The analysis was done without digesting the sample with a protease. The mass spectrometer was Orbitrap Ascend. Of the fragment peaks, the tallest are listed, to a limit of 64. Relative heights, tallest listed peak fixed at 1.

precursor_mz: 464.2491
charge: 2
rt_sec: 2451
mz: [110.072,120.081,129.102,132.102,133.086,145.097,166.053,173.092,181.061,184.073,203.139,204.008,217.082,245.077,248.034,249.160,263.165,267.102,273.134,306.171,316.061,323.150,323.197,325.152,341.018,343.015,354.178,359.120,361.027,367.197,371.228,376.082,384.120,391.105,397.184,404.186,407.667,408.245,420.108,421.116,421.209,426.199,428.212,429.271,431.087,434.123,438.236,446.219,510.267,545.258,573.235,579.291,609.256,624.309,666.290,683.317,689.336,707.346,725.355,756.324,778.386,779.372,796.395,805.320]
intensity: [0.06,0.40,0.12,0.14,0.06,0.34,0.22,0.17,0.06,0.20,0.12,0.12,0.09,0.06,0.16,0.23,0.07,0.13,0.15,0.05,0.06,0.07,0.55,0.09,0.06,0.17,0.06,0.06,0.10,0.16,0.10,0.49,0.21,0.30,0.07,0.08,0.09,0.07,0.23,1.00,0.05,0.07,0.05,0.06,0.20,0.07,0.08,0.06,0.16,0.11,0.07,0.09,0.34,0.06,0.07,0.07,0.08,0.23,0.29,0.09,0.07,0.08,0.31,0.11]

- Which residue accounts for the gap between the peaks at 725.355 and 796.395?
  A gap of 71.040 fits alanine (A), residue mass 71.037.

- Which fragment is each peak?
  y1 132.102 | y2 203.139 | b2 173.092 | b4 397.184 | b5 510.267 | b7 725.355 | b8 796.395 | b6-H2O 579.291 | b7-H2O 707.346 | b7-H2O++ 354.178 | b8-H2O 778.386 | b8-NH3 779.372 | a2 145.097 | imm(H) 110.072

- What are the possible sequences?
  * TASHLSQAL	99%

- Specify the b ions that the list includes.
  b2, b4, b5, b7 and b8.